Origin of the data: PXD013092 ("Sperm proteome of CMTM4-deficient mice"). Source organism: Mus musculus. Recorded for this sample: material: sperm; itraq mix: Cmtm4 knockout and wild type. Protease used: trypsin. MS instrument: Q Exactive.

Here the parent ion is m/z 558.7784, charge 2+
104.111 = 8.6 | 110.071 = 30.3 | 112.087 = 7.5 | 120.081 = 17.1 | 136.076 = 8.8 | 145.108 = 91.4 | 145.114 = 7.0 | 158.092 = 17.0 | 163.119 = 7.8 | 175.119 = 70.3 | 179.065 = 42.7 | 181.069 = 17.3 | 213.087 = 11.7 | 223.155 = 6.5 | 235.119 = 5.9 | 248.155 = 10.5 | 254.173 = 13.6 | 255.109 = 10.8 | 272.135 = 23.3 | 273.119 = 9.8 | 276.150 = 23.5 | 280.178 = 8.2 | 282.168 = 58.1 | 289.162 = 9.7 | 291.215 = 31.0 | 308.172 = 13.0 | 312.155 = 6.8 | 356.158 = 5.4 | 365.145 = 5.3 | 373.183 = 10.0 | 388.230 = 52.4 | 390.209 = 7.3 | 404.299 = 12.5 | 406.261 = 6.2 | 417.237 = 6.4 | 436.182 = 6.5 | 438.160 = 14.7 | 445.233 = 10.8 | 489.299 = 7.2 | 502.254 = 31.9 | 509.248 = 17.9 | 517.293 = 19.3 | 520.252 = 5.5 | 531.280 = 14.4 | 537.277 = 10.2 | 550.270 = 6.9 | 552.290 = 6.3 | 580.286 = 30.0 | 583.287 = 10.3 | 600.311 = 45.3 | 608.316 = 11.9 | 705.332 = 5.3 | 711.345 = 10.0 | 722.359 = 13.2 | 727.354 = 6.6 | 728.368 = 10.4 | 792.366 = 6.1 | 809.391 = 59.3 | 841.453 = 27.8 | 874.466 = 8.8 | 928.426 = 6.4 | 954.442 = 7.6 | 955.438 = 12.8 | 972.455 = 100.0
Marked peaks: 175.119 y1+ +R, 289.162 y2+ +N, 390.209 y3+ +T, 537.277 y4+ +F, 608.316 y5+ +A, 722.359 y6+ +N, 809.391 y7+ +S, 308.172 b1+ +[iTRAQ4plex]-Y, 509.248 b3+ +SN, 580.286 b4+ +A, 727.354 b5+ +F, 158.092 y1-NH3+, 272.135 y2-NH3+, 373.183 y3-NH3+, 520.252 y4-NH3+, 705.332 y6-NH3+, 792.366 y7-NH3+, 280.178 a1+, 552.290 a4+, 550.270 parent-NH3++, 255.109 int. SNA-H2O, 273.119 int. SNA, 112.087 immonium R-NH3, 120.081 immonium F, 136.076 immonium Y, 145.108 whole tag
Interpretation: [iTRAQ4plex]-YSNAFTNR (99%)
Elemental formula: C46[13C]3H73N14[15N]O15; Theoretical neutral mass: 1115.5482 Da; Precursor error: -5.3 ppm; Neutral mass: 1115.542 Da; Residues whose order the peaks leave open: none